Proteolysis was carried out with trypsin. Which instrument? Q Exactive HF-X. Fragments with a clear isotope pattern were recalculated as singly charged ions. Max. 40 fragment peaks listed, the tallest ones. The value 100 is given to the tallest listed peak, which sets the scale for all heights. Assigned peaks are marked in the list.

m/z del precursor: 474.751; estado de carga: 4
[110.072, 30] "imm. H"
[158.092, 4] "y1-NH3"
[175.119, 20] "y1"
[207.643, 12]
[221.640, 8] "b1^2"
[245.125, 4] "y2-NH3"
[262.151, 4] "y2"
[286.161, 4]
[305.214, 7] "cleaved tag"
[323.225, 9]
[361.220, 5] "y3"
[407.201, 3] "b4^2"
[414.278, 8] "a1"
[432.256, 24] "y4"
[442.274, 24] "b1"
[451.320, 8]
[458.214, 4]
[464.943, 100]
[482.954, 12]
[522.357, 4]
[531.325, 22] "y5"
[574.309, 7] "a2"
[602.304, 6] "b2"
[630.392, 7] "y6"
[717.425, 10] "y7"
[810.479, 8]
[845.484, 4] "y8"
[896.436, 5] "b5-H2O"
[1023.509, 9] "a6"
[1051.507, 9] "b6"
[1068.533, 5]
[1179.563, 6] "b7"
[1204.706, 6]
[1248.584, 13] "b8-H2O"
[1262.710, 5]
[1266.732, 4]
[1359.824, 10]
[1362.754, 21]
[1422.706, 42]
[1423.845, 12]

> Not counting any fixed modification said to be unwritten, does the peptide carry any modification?
Yes, as follows: a TMTpro tag on the N-terminus and carbamidomethylation on C2.

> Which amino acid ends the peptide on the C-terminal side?
Arginine, R.

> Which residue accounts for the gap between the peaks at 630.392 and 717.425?
A gap of 87.033 fits serine (S), residue mass 87.032.

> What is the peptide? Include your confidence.
#1 [TMTpro]-HC[Carbamidomethyl]PNTHQSVVAVSR 99%

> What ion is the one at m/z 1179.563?
m/z 1179.563 is labelled b7, which refers to the first 7 residues (HCPNTHQ), charge 1+.